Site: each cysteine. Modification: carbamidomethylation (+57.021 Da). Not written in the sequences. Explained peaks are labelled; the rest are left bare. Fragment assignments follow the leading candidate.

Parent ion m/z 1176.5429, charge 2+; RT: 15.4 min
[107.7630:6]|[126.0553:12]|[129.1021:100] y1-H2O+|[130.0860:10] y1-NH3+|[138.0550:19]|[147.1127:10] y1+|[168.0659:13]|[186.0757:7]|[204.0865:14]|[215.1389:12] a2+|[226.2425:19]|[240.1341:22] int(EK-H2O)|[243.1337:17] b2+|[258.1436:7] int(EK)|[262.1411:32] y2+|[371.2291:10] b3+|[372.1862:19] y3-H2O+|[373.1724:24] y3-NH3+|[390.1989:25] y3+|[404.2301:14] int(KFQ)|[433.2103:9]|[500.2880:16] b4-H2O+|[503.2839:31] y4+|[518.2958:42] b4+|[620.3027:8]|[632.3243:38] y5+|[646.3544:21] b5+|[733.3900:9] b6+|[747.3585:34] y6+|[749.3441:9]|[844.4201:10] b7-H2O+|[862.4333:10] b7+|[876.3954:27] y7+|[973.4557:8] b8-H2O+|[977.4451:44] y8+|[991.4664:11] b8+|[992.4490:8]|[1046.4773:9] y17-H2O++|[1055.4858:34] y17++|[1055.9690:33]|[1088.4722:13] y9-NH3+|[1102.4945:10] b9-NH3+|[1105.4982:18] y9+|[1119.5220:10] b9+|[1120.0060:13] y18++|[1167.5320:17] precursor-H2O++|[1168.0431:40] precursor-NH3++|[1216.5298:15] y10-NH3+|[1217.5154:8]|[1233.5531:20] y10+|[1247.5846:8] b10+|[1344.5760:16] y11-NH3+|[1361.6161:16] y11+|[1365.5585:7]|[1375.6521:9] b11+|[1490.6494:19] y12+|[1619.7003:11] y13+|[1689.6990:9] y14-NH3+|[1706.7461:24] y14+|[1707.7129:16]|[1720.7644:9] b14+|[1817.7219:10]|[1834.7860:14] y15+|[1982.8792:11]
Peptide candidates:
#1 IEKFQSEEQQQTEDELQDK | very high
Formula: C98H154N26O41 | Theoretical neutral mass: 2351.0765 Da | Precursor error: -2.2 ppm | Bonds covered: 18 of 18 | Order not shown by the fragments: none

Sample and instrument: Material from Homo sapiens was analysed. Experimental condition: material: ancient tooth. The peptides come from proteins digested with trypsin. Instrument: Orbitrap Exploris 480.